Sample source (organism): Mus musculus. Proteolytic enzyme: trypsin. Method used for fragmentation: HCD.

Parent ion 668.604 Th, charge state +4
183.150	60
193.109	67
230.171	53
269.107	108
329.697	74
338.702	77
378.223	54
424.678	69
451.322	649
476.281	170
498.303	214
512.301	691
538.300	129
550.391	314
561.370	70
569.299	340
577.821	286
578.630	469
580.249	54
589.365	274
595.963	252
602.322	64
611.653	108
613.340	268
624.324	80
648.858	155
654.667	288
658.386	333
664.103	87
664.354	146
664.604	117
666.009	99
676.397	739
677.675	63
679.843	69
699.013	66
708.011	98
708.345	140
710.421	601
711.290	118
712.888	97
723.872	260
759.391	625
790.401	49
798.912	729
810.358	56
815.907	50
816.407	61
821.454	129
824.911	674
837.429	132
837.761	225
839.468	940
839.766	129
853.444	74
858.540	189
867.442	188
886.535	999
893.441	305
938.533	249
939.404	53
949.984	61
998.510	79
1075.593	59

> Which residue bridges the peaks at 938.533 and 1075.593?
The step is 137.060; histidine (H) has residue mass 137.059 and matches it.

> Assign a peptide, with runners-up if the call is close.
(tmtpro)-NGLSPLHMAAQGDHVEC(cam)VK(tmtpro)
ID confidence: high
Could also be: none

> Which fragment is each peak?
internal HM (269.11); y1 (451.32); b2 (476.28); b7++ (512.30); y6++ (538.30); y2 (550.39); a3 (561.37); b8++ (577.82); b14+++ (578.63); b3 (589.37); y13+++ (595.96); b15+++ (611.65); b9++ (613.34); y8++ (624.32); b10++ (648.86); b16+++ (654.67); b4-H2O (658.39); precursor-H2O++++ (664.10); precursor-NH3++++ (664.35); precursor-NH3++++ isotope (664.60); y15+++ (666.01); b4 (676.40); y9-NH3++ (679.84); b17+++ (708.01); b17+++ isotope (708.35); y3 (710.42); b11++ (712.89); y10++ (723.87); y11++ (759.39); b13-NH3++ (790.40); b13++ (798.91); y12-H2O++ (815.91); y12-H2O++ isotope (816.41); y4-H2O (821.45); y12++ (824.91); y4 (839.47); a6 (858.54); b14++ (867.44); b6 (886.54); y13++ (893.44); y5 (938.53); y14++ (949.98); y15++ (998.51); y6 (1075.59)

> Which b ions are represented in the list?
b2, b3, b4, b6, b7, b8, b9, b10, b11, b13, b14, b15, b16 and b17.

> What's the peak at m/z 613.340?
For m/z 613.340, the assignment is b9++: the first 9 residues (NGLSPLHMA), charge 2+.

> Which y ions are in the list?
y1, y2, y3, y4, y5, y6, y8, y10, y11, y12, y13, y14 and y15.